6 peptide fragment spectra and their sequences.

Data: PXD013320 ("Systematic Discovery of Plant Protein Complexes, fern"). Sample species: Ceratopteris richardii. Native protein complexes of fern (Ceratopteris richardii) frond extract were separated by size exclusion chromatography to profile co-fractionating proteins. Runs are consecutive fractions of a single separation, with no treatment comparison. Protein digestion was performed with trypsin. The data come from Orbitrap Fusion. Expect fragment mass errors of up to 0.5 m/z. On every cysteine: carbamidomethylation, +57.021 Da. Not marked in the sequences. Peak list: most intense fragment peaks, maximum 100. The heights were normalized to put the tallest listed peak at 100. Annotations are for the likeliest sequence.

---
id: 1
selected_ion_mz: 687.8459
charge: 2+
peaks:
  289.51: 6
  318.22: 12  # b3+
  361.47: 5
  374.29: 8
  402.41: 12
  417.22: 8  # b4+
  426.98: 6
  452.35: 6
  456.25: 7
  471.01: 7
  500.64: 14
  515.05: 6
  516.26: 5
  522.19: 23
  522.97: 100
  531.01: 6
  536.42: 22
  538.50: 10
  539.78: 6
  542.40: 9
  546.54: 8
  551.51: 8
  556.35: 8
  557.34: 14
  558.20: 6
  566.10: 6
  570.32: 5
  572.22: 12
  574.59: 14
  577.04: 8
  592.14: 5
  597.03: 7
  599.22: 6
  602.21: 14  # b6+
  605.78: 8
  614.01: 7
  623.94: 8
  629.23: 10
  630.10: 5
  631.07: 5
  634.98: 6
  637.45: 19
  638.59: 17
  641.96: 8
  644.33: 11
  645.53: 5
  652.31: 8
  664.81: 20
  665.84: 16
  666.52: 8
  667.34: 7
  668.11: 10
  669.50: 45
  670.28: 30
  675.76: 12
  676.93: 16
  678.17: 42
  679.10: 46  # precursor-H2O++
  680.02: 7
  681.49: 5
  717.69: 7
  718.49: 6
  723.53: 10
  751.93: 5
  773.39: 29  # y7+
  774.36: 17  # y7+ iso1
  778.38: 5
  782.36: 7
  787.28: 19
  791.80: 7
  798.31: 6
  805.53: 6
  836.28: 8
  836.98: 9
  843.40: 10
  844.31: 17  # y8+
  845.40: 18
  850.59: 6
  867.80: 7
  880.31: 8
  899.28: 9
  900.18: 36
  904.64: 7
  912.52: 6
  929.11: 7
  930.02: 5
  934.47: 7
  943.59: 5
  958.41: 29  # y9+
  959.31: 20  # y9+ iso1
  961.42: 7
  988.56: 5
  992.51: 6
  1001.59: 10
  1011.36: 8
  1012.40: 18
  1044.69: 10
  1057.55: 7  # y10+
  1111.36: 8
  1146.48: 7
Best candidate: AM[+15.9949]VVNAPWQGASK
Certainty: probable, 90%
Next best: none
Molecular formula: C60H95N17O18S
Mass error: +0.8 ppm
Source protein: Ribonuclease (KP509_26G032900, A0A8T2RM75)
Species: Ceratopteris richardii

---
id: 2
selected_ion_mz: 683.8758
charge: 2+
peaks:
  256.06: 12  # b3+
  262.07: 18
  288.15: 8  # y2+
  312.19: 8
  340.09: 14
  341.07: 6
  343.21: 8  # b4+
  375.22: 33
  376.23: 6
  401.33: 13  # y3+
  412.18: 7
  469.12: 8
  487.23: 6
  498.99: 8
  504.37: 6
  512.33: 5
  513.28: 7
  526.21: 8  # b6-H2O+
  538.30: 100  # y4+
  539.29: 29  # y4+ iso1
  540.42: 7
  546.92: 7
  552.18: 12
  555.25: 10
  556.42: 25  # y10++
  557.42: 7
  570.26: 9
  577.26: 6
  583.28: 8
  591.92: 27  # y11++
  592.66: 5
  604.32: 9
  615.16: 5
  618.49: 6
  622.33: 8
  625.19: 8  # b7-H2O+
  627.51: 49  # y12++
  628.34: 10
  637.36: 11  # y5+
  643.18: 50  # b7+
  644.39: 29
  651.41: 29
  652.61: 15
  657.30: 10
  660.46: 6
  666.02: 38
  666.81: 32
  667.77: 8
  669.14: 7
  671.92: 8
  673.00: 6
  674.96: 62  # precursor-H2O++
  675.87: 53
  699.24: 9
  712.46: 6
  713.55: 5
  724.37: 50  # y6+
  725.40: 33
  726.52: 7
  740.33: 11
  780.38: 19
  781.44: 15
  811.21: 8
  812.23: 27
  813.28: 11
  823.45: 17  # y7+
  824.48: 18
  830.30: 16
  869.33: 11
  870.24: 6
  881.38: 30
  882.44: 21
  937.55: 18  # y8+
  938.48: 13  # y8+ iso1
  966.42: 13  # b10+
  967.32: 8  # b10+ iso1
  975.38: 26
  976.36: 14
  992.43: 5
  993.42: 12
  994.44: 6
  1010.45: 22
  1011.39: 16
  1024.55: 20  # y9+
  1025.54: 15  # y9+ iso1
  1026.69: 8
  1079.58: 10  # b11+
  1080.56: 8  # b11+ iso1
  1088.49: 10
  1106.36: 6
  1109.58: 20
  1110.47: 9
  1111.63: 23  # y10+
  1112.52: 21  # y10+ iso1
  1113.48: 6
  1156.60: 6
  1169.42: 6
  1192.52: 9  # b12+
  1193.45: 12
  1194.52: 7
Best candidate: [+42.0106]-AAASSNVSVHLLR
Certainty: confident, 99%
Next best: none
Molecular formula: C58H99N19O19
Mass error: +0.4 ppm
Source protein: Phosphoglycerate mutase-like protein 1 (KP509_16G045300, A0A8T2T1N0)
Species: Ceratopteris richardii

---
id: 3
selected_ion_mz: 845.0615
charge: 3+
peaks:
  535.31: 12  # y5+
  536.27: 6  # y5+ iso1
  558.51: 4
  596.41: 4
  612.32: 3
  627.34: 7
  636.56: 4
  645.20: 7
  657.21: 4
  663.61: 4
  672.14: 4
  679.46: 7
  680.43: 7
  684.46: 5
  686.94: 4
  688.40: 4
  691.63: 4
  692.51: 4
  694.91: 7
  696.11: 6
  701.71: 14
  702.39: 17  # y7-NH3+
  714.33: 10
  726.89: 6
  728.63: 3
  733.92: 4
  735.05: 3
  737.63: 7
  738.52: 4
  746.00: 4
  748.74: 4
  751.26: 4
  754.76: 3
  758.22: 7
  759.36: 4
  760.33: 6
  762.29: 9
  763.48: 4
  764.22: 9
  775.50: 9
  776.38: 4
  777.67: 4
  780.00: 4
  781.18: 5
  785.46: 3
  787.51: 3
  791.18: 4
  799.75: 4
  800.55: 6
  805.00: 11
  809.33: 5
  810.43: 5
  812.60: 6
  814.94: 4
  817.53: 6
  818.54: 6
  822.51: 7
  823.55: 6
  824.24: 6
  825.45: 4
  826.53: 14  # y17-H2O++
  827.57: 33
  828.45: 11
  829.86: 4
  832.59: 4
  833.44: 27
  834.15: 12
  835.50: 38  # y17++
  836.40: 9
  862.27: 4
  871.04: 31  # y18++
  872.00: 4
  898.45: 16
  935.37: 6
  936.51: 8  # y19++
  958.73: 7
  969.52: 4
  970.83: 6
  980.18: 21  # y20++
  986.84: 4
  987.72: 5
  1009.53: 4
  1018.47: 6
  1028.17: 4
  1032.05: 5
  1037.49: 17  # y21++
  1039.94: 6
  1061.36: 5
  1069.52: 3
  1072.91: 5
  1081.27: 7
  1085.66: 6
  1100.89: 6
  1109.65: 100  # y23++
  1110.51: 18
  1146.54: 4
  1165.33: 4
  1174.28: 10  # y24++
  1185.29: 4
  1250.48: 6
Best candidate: WEGSDSMAPAIATGSHTDAIPFSGK
Certainty: confident, 99%
Next best: none
Molecular formula: C110H165N29O38S
Mass error: +1.4 ppm
Source protein: Peptidase M20 dimerisation domain-containing protein (KP509_33G047900, A0A8T2QQI1)
Species: Ceratopteris richardii

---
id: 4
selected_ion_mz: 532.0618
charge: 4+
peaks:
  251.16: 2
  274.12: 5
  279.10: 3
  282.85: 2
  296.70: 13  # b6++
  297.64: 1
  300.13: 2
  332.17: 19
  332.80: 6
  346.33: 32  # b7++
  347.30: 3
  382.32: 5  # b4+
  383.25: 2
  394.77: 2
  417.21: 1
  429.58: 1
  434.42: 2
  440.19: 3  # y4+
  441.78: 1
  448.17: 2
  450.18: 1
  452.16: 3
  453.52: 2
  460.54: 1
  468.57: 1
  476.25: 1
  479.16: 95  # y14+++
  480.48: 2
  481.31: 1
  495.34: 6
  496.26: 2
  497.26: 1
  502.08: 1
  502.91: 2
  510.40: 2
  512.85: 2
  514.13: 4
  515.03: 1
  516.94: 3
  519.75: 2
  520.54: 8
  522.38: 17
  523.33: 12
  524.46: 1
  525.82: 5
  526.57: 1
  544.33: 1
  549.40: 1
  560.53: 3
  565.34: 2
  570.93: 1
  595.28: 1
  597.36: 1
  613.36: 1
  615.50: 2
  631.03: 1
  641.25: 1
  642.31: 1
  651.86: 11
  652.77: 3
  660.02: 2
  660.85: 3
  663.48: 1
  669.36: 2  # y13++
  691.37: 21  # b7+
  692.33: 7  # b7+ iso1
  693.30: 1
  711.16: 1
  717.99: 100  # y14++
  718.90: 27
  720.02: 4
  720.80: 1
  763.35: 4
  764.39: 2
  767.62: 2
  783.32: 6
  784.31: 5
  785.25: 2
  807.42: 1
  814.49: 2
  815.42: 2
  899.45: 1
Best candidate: AGRPIPVPGSGLQITQLGHVK
Certainty: confident, 99%
Next best: none
Molecular formula: C95H161N29O26
Mass error: +0.6 ppm
Source protein: NAD-dependent epimerase/dehydratase domain-containing protein (KP509_11G048000, A0A8T2TU57)
Species: Ceratopteris richardii

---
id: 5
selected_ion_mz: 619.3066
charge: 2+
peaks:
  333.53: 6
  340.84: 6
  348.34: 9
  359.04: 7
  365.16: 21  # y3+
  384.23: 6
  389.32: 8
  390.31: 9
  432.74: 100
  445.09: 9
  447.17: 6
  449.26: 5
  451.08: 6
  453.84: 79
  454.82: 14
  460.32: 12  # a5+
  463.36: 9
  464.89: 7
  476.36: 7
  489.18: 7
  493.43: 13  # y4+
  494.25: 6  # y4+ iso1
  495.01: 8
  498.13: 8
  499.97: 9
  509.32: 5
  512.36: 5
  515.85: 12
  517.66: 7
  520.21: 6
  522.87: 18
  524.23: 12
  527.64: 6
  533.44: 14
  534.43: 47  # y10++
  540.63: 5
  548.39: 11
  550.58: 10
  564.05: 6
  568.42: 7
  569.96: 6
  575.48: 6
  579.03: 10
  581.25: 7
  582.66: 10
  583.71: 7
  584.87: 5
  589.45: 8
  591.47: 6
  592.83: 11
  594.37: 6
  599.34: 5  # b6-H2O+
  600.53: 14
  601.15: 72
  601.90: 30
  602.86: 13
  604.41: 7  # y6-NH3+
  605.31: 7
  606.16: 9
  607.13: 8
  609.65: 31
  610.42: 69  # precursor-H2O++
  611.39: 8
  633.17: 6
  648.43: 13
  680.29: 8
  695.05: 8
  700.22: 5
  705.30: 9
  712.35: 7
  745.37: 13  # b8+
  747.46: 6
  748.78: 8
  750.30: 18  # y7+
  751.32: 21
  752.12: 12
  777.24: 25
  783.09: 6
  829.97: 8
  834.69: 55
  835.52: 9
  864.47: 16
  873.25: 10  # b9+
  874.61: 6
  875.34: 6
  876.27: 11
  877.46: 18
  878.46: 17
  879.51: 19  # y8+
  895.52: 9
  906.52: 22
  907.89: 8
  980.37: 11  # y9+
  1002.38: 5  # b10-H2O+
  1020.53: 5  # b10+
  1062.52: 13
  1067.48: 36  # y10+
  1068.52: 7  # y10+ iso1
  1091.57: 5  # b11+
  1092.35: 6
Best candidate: AVSTEEGAQFAK
Certainty: confident, 99%
Next best: none
Molecular formula: C53H84N14O20
Mass error: +0.0 ppm
Source protein: Uncharacterized protein (KP509_02G018500, A0A8T2VBE0)
Species: Ceratopteris richardii

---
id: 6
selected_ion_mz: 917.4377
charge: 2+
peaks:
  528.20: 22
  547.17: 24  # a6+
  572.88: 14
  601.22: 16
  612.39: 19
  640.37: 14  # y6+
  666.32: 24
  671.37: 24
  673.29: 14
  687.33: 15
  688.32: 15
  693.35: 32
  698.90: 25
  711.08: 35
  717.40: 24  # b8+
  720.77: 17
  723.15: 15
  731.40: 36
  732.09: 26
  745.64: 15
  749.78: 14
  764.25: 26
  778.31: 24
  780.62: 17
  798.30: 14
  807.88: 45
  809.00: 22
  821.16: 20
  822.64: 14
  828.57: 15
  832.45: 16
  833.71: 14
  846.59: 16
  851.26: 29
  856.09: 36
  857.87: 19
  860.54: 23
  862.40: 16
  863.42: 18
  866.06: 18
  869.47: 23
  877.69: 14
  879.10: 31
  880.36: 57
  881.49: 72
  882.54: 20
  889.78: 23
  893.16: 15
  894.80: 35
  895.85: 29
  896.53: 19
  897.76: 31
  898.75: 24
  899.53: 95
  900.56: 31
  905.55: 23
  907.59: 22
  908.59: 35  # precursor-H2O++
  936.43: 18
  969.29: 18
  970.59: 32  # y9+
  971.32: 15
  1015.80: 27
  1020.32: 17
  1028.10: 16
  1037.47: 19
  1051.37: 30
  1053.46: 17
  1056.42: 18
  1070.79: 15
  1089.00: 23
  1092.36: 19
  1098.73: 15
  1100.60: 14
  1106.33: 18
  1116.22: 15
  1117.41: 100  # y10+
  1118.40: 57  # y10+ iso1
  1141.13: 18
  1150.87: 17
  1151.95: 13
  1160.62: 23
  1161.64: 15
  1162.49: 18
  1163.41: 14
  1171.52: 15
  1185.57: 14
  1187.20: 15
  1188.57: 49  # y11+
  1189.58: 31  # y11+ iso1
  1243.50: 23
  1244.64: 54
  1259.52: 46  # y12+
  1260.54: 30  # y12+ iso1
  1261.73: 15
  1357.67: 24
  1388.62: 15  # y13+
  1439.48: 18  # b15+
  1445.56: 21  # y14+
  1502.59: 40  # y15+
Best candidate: FAIGGEAAFDTNSGTFTK
Certainty: confident, 99%
Next best: none
Molecular formula: C82H120N20O28
Mass error: +1.5 ppm
Source protein: Uncharacterized protein (KP509_06G054100, A0A8T2UKD7)
Species: Ceratopteris richardii